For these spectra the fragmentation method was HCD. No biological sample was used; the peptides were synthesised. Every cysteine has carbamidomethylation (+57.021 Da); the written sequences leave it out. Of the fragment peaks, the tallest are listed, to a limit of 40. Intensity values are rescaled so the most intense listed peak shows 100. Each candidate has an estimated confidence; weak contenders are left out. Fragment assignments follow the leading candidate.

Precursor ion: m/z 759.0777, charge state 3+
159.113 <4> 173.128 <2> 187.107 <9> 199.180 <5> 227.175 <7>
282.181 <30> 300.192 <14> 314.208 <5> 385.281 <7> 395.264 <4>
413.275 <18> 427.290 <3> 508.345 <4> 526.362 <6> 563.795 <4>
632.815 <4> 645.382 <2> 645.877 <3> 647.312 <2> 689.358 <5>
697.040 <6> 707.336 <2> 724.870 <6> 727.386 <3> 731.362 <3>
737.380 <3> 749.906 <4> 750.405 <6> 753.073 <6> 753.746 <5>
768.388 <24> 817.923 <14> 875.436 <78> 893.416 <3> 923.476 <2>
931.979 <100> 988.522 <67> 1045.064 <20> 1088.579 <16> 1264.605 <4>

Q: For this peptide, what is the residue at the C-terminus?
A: Lysine, i.e. K.

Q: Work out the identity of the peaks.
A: y11 at 1264.605; y11^2 at 632.815; y12^2 at 689.358; y13^2 at 724.870; y14^2 at 768.388; y15^2 at 817.923; y16^2 at 875.436; y17^2 at 931.979; y18^2 at 988.522; y19^2 at 1045.064; y19^3 at 697.040; y20^2 at 1088.579; b2 at 187.107; b3 at 300.192; b4 at 413.275; b5 at 526.362; b3-18 at 282.181; b4-18 at 395.264; b5-18 at 508.345; a2 at 159.113; a4 at 385.281; parent-18^3 at 753.073; internal-IL-28 at 199.180; internal-IL at 227.175; internal-SIL at 314.208; internal-SILI at 427.290

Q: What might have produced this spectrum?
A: VSILIDVSAISSGPQKEEFQK, probability 99%